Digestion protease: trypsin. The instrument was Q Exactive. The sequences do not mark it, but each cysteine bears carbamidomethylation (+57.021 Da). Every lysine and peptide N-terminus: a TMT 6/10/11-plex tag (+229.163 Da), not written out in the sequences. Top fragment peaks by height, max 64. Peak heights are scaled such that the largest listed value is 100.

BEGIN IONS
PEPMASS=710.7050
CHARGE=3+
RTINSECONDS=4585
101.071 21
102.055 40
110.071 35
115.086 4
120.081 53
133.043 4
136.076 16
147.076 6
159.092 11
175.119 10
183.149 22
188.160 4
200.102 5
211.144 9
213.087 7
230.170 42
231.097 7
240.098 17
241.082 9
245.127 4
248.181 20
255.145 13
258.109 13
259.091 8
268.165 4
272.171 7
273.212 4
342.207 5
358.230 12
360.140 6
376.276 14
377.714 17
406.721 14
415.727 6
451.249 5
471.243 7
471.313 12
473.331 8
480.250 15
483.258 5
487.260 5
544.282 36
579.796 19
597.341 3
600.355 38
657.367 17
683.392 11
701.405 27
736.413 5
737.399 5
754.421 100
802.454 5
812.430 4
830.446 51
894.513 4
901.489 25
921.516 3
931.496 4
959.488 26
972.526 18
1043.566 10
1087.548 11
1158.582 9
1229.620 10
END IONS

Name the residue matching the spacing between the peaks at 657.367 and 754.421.
The gap equals 97.054 and corresponds to proline (P), which has a residue mass of 97.053.

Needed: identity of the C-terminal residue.
Arginine, R.

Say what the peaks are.
101.071: immonium Q; 102.055: immonium E; 120.081: immonium F; 175.119: y1; 183.149: int. PL-CO; 200.102: int. QA; 211.144: int. PL; 213.087: int. ET-H2O; 230.170: tag ion; 231.097: int. ET; 240.098: int. EQ-H2O; 241.082: int. EE-H2O; 245.127: int. FP; 255.145: y2-NH3; 258.109: int. EQ; 259.091: int. EE; 268.165: int. PLG; 272.171: y2; 358.230: b1; 360.140: int. ETE; 377.714: y8++; 451.249: y9++; 471.313: b2; 483.258: int. PLGGAS; 487.260: y5; 544.282: y6; 600.355: b3; 657.367: y7; 683.392: b4-H2O; 701.405: b4; 736.413: y8-H2O; 737.399: y8-NH3; 754.421: y8; 802.454: a5; 812.430: b5-H2O; 830.446: b5; 901.489: y9; 931.496: a6; 959.488: b6; 972.526: y10; 1043.566: y11; 1087.548: b7; 1158.582: b8; 1229.620: b9

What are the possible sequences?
{"QLETEEQAAFPLGGASPR": 0.99}

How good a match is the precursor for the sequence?
The mass error is -1.1 ppm, as the calculated m/z is 710.7058.